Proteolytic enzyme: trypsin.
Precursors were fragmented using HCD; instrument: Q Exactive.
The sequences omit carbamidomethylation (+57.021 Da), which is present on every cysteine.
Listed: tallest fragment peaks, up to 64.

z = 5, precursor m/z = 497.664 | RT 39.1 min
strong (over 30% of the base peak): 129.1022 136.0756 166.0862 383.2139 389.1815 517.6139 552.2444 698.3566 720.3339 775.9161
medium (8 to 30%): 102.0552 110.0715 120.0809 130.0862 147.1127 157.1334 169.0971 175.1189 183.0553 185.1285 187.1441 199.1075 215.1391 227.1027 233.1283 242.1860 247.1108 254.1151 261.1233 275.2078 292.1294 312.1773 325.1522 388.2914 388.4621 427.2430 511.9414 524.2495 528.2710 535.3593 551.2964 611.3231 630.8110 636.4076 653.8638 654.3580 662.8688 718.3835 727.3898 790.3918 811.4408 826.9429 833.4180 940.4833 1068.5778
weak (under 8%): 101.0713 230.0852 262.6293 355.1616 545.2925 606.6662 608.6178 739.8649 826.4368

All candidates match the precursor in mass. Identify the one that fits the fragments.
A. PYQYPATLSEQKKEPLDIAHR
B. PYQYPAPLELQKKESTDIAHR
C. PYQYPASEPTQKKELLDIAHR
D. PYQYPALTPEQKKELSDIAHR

(D)
b and y ions matched to peaks: 10 for A, 8 for B, 8 for C and 19 for D.

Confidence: 0.99
Identified fragments: 175.1189 y1 +R; 312.1773 y2 +H; 383.2139 y3 +A; 611.3231 y5 +DI; 698.3566 y6 +S; 811.4408 y7 +L; 940.4833 y8 +E; 1068.5778 y9 +K; 662.8688 y11(2+) +QK; 727.3898 y12(2+) +E; 775.9161 y13(2+) +P; 517.6139 y13(3+); 826.4368 y14(2+) +T; 551.2964 y14(3+); 261.1233 b2 +PY; 389.1815 b3 +Q; 552.2444 b4 +Y; 720.3339 b6 +PA; 833.4180 b7 +L; 653.8638 y11-H2O(2+); 654.3580 y11-NH3(2+); 718.3835 y12-H2O(2+); 233.1283 a2; 524.2495 a4; 157.1334 int. AL-CO; 169.0971 int. PA; 185.1285 int. AL; 187.1441 int. LT-CO; 199.1075 int. TP; 215.1391 int. LT; 227.1027 int. PE; 292.1294 int. YQ; 355.1616 int. PEQ; 101.0713 immonium Q; 102.0552 immonium E; 110.0715 immonium H; 136.0756 immonium Y; 826.9429 y14(2+) isotope